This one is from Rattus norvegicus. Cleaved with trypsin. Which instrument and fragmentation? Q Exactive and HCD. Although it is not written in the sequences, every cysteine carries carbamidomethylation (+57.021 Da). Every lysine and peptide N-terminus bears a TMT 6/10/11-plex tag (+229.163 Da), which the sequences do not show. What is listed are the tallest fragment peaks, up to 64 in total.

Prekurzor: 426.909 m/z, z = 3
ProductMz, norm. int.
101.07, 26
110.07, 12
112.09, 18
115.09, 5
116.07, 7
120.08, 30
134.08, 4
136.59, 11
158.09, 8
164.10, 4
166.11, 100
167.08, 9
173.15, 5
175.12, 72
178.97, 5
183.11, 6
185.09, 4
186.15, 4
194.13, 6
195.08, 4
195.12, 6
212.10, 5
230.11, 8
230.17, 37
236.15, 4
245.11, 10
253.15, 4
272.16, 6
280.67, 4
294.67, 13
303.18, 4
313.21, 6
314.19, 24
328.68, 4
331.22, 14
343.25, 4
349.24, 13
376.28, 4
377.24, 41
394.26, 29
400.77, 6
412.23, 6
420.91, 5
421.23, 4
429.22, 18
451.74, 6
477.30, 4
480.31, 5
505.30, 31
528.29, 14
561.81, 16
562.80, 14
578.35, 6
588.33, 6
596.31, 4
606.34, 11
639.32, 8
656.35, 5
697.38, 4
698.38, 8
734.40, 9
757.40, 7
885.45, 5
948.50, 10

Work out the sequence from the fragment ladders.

The neutral mass of the precursor (m/z 426.909, 3+) is 1277.705 Da.

Start at 1.007 (a proton) and follow the b series from the N-terminus:
b1 377.24: +376.23 = F with the terminal +229.16
b2 505.30: +128.06 = Q
b3 606.34: +101.04 = T
b4 734.40: +128.06 = Q
b6 948.50: +214.10 = a gap that fits D + V (order open)
MH+ minus water minus the last b ion: 312.20 = a mass that would fit R + R

So far the sequence reads FQTQ{214.10}{312.20}, with masses in place of the unread parts.

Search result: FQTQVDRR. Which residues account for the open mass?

VD accounts for the 214.10 gap (calc. 214.095).
RR accounts for the 312.20 gap (calc. 312.202).
Peptide mass: 1277.704 Da (calculated).

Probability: 0.99
Fragment assignments: imm. Q (101.07) | imm. R-NH3 (112.09) | imm. F (120.08) | y1-NH3 (158.09) | y2²⁺ (166.11) | y1 (175.12) | internal QT-H2O (212.10) | internal QT (230.11) | cleaved tag (230.17) | y2-H2O (313.21) | y2-NH3 (314.19) | y5-NH3²⁺ (328.68) | y2 (331.22) | a1 (349.24) | b1 (377.24) | precursor-H2O³⁺ (420.91) | precursor-NH3³⁺ (421.23) | y3-NH3 (429.22) | y7²⁺ (451.74) | a2 (477.30) | b2 (505.30) | y4-NH3 (528.29) | a3 (578.35) | b3-H2O (588.33) | b3 (606.34) | y5-NH3 (656.35) | b4 (734.40) | y6-NH3 (757.40) | y7-NH3 (885.45) | b6 (948.50)